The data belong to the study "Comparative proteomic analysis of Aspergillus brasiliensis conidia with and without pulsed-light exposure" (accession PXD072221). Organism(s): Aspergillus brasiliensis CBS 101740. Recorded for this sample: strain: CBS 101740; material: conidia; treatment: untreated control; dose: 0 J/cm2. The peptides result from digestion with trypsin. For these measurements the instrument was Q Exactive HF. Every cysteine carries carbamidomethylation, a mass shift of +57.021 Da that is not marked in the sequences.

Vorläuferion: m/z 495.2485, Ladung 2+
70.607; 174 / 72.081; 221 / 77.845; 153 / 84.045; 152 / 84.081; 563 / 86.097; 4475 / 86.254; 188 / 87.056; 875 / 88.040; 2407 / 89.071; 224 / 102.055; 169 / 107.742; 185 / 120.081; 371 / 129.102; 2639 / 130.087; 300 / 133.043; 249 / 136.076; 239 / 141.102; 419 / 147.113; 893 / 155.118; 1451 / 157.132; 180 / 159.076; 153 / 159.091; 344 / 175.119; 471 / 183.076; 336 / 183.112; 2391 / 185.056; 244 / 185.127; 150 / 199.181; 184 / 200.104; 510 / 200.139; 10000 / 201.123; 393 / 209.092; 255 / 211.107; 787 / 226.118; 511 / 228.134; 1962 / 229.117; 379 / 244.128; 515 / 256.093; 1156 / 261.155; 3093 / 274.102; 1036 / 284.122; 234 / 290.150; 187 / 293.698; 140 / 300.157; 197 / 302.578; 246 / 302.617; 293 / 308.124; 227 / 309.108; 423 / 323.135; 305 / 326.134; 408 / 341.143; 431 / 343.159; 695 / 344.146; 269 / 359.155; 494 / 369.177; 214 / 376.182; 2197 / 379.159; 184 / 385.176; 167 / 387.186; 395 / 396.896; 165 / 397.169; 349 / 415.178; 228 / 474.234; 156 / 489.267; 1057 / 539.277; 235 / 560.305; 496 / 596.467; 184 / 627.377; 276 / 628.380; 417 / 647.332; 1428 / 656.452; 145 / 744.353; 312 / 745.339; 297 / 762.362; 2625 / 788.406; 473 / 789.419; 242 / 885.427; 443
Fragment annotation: 84.081 (Imm-K-17), 86.097 (Imm-L/I), 87.056 (a1), 88.040 (Imm-D), 129.102 (y1-18), 130.087 (y1-17), 147.113 (y1), 157.132 (int. AI-28), 159.076 (int. SA), 185.127 (int. AI), 200.139 (a2), 201.123 (int. LD-28), 211.107 (b2-17), 228.134 (b2), 229.117 (int. LD), 244.128 (y2-17), 256.093 (int. DSA-18), 261.155 (y2), 274.102 (int. DSA), 300.157 (int. AID), 326.134 (b3-17), 343.159 (b3), 359.155 (y3-17), 376.182 (y3), 387.186 (int. LDSA), 489.267 (y4), 560.305 (y5), 647.332 (y6), 744.353 (y7-18), 745.339 (y7-17), 762.362 (y7)
Leading candidate: NLDSAIDNK (99%)
Chemical formula: C40H68N12O17 | Calculated monoisotopic mass: 988.4825 Da | Mass error: -0.1 ppm | Explained intensity: 73% | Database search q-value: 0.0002 | From protein: Polyadenylate-binding protein (ASPBRDRAFT_119992, A0A1L9UU64) | Residues: 146-154 | Taxon: Aspergillus brasiliensis | Neutral mass: 988.482 Da | Order taken from the database: N1-L2